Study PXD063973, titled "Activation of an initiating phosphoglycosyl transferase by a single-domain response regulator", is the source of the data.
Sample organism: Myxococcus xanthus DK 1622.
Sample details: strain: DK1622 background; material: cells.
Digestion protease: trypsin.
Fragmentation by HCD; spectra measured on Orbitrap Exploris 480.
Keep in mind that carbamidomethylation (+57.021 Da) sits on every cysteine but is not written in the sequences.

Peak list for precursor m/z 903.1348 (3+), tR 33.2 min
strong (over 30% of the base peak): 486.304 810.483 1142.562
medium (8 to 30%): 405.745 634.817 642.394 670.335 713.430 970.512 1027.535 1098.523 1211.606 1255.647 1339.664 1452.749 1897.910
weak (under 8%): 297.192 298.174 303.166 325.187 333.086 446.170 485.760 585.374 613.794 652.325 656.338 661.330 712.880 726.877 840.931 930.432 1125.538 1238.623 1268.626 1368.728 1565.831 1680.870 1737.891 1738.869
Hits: {"LTTFGESHGPALGAILDGCPAGVPLTR": "very high"}
Intensity explained: 94%; Cleavages seen: 14 of 26; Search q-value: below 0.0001; Source protein: Chorismate synthase (aroC, Q1D6K7); Protein positions: 10-36; Taxon: Myxococcus xanthus
What each peak is: 298.174 (b3-H2O) | 325.187 (PAGV internal) | 333.086 (DGC internal) | 405.745 (y8²⁺) | 446.170 (LDGC internal) | 485.760 (y9²⁺) | 486.304 (y4) | 585.374 (y5) | 634.817 (b13²⁺) | 642.394 (y6) | 661.330 (b14-H2O²⁺) | 670.335 (b14²⁺) | 713.430 (y7) | 726.877 (b15²⁺) | 810.483 (y8) | 840.931 (b17²⁺) | 930.432 (b9) | 970.512 (y9) | 1027.535 (y10) | 1098.523 (b11) | 1125.538 (y11-NH3) | 1142.562 (y11) | 1211.606 (b12) | 1238.623 (y12-NH3) | 1255.647 (y12) | 1268.626 (b13) | 1339.664 (b14) | 1368.728 (y13) | 1452.749 (b15) | 1565.831 (b16) | 1680.870 (b17) | 1737.891 (b18) | 1897.910 (b19)